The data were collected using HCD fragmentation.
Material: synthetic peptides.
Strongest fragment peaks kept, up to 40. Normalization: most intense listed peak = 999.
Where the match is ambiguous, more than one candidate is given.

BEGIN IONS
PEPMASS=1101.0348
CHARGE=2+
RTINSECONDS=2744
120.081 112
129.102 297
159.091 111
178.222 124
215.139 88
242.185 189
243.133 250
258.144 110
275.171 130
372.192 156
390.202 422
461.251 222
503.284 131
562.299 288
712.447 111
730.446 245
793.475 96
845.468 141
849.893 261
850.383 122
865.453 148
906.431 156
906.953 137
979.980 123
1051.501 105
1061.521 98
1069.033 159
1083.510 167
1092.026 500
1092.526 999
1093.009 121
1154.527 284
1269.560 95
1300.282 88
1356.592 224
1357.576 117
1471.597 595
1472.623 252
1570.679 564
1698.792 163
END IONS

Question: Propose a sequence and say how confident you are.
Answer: ELFLKVDSDC(cam)EGFVTWQK
Confidence: confident, 99%
Lower-ranked matches: none

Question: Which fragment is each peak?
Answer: 1092.526 (precursor-NH3 2+); 1471.597 (y12); 1570.679 (y13); 1092.026 (precursor-H2O 2+); 390.202 (b3); 129.102 (y1-H2O); 562.299 (y4); 1154.527 (y9); 849.893 (y14 2+); 243.133 (b2); 730.446 (b6); 1356.592 (y11); 461.251 (y3); 242.185 (LK internal); 1698.792 (y14); 372.192 (b3-H2O); 906.431 (y15 2+); 865.453 (y7); 845.468 (b7); 503.284 (b4); 275.171 (y2); 979.980 (y16 2+); 120.081 (Imm-F); 712.447 (b6-H2O); 159.091 (Imm-W); 258.144 (y2-NH3); 1269.560 (y10); 215.139 (a2)

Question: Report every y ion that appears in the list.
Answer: y2, y3, y4, y7, y9, y10, y11, y12, y13, y14, y15 and y16.